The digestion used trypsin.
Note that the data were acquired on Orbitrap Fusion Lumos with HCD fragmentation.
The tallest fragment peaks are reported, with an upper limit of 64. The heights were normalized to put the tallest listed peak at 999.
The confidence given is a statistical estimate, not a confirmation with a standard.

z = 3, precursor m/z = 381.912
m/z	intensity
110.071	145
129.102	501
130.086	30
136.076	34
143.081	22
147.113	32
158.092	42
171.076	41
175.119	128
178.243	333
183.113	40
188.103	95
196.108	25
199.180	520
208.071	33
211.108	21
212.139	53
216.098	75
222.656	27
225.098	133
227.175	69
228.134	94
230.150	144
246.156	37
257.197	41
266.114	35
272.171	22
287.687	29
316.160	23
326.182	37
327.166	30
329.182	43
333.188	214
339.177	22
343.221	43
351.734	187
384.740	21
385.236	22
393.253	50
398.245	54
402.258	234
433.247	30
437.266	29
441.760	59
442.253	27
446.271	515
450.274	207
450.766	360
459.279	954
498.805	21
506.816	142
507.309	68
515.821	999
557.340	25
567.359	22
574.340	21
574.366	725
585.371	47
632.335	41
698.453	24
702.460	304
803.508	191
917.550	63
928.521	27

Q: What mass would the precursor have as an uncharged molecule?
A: 1142.714 Da = 3 × (m/z − 1.00728).

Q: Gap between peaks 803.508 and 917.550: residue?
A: The spacing of 114.042 matches asparagine (N), whose residue mass is 114.043.

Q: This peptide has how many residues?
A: 10 residues in total.

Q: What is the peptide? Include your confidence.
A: IINTKKLSAR
Match probability: 0.99
Next best: -

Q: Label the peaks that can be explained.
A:
158.092 → y1-NH3
175.119 → y1
188.103 → NT-CO internal
199.180 → a2
212.139 → TK-H2O internal
216.098 → NT internal
227.175 → b2
228.134 → IN internal
230.150 → TK internal
246.156 → y2
257.197 → KK internal
287.687 → y5^2
316.160 → y3-NH3
329.182 → INT internal
333.188 → y3
343.221 → y6-NH3^2
351.734 → y6^2
393.253 → y7-H2O^2
402.258 → y7^2
446.271 → y4
450.274 → y8-H2O^2
450.766 → y8-NH3^2
459.279 → y8^2
506.816 → y9-H2O^2
507.309 → y9-NH3^2
515.821 → y9^2
557.340 → y5-NH3
574.366 → y5
698.453 → b6
702.460 → y6
803.508 → y7
917.550 → y8

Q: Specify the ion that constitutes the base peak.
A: m/z 515.821 is due to y9^2, that is, the last 9 residues (INTKKLSAR), charge 2+.